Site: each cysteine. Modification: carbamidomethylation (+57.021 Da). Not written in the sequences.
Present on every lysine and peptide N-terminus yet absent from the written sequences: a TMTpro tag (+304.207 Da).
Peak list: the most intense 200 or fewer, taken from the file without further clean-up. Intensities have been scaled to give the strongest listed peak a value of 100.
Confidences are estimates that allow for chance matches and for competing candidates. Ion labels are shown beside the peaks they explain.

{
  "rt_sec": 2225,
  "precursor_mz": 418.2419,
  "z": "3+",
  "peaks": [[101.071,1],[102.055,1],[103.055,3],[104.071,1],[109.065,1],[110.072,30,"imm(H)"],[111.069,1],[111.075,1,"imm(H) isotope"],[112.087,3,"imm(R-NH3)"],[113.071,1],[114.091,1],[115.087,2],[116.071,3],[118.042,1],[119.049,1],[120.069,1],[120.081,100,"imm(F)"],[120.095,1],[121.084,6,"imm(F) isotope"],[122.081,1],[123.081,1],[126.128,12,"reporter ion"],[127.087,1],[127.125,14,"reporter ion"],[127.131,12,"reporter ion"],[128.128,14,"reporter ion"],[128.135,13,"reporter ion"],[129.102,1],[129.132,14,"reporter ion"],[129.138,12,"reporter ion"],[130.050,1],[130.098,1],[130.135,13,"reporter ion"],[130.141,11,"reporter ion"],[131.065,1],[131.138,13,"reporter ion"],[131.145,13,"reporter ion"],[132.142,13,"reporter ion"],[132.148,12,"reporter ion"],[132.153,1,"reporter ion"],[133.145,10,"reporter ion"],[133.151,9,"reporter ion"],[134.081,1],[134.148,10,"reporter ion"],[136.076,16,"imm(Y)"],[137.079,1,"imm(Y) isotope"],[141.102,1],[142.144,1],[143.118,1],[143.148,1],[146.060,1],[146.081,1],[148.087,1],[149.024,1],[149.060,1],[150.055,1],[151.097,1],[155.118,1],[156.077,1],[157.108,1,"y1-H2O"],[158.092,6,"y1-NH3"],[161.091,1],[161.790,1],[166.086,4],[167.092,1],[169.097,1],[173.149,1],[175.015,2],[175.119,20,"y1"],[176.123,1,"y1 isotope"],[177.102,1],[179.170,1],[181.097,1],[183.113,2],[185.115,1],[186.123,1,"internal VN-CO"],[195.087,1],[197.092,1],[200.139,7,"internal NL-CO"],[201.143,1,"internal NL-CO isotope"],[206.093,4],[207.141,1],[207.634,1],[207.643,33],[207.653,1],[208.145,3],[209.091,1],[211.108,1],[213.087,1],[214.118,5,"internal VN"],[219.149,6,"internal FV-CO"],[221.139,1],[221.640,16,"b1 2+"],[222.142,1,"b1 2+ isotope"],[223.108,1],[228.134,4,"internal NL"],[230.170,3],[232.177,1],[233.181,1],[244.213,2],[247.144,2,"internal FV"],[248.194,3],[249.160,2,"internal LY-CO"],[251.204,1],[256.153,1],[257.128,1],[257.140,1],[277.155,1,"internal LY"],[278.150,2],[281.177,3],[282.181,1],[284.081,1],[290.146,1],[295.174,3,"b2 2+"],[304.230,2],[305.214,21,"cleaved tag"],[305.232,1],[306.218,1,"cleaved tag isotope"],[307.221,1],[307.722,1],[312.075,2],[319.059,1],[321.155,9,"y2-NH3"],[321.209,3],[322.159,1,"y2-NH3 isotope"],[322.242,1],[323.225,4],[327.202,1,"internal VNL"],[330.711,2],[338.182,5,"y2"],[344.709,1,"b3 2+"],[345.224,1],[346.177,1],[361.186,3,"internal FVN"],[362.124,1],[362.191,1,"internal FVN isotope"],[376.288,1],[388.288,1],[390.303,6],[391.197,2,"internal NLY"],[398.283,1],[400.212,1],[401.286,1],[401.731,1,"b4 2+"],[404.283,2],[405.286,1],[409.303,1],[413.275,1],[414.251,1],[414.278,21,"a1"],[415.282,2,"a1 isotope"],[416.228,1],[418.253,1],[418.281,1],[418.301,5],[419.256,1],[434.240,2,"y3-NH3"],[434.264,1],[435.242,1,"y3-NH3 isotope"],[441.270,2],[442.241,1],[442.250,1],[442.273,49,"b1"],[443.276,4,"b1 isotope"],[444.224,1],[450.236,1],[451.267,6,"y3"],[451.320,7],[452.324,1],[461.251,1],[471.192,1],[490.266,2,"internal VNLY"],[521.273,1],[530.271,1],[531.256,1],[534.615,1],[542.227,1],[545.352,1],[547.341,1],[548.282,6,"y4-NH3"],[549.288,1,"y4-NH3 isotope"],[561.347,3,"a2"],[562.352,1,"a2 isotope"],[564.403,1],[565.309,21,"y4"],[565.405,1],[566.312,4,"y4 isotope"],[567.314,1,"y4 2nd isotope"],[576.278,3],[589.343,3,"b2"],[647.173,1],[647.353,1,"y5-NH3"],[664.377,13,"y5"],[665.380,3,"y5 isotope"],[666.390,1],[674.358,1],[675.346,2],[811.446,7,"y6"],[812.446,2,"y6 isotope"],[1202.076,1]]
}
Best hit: HFVNLYR
Est. probability: 99%
Close rivals: none
Modifications: only the fixed ones | Elemental formula: C53[13C]7H90N14[15N]2O13 | Mass error: -0.8 ppm | Bonds covered: 6 of 6 | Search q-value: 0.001 | Neutral mass: 1251.704 Da | Order not shown by the fragments: none

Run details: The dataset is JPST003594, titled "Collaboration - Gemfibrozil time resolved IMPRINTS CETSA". Sample source (organism): Homo sapiens. The digest was prepared with trypsin. Data were collected with HCD fragmentation on Q Exactive.